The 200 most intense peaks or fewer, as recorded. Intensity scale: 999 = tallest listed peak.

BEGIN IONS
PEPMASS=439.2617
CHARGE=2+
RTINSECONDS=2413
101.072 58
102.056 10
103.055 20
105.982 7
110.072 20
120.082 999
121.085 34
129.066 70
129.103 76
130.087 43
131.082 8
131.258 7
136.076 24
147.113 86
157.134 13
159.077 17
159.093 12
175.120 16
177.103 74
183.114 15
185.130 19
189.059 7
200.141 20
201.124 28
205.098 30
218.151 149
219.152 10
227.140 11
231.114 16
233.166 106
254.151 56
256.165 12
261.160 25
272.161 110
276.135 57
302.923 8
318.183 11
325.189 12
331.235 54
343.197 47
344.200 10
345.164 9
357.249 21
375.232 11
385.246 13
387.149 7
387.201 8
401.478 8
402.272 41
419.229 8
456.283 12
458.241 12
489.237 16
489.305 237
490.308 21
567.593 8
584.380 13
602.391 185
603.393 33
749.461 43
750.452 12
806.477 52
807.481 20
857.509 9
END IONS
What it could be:
1) AGFLSALAK, 99%
Backbone bonds with an ion: 8 of 8
Order taken from the database: none
Annotated peaks: 147.11: y(1), 218.15: y(2), 331.24: y(3), 402.27: y(4), 489.31: y(5), 602.39: y(6), 749.46: y(7), 375.23: y(7)++, 806.48: y(8), 129.07: b(2), 276.14: b(3), 129.10: y(1)-H2O, 130.09: y(1)-NH3, 200.14: y(2)-H2O, 201.12: y(2)-NH3, 385.25: y(4)-NH3, 584.38: y(6)-H2O, 458.24: b(5)-H2O, 101.07: a(2), 131.08: internal-SA-CO, 157.13: internal-AL-CO, 159.08: internal-SA, 177.10: internal-GF-CO, 185.13: internal-AL, 205.10: internal-GF, 233.17: internal-FL-CO, 254.15: internal-LSA-H2O, 256.17: internal-ALA, 261.16: internal-FL, 272.16: internal-LSA, 318.18: internal-GFL, 343.20: internal-SALA, 419.23: internal-FLSA, 120.08: Imm-F, 121.09: Imm-F M+1, 219.15: y(2) M+1, 344.20: internal-SALA M+1, 490.31: y(5) M+1, 603.39: y(6) M+1, 807.48: y(8) M+1

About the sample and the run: For digestion, trypsin was used. Spectra were acquired by HCD fragmentation; the instrument was Q Exactive HF.